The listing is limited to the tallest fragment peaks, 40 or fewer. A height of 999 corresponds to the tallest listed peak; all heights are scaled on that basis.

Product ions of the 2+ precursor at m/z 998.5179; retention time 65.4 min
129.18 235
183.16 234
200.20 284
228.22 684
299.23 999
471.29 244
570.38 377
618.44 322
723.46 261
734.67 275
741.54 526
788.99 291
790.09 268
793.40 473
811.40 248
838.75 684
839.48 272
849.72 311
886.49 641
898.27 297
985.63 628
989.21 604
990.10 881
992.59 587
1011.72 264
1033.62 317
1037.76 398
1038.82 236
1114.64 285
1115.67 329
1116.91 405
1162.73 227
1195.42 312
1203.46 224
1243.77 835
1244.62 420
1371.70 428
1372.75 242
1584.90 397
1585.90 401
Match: NIAIGGVQEEVYH[Oxidation]PNALR 75%
Observed mass: 1995.021 Da
Peak assignments: 299.23 (b3), 1243.77 (y10), 228.22 (b2), 886.49 (y7), 985.63 (y8), 989.21 (parent-H2O^2), 1371.70 (y11), 1244.62 (y10 13C), 1585.90 (y14 13C), 1584.90 (y14), 570.38 (y5), 849.72 (y15^2), 1114.64 (y9), 200.20 (a2), 1011.72 (b10), 723.46 (y6), 1372.75 (y11 13C)

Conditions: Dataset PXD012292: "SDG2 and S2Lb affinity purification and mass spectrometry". Material from Arabidopsis thaliana was analysed. Sample details: material: seedlings; time: 10 days old. Digestion of the proteins employed trypsin. Acquired on Orbitrap Fusion. Low-resolution MS/MS; allow 0.5 m/z on fragment masses.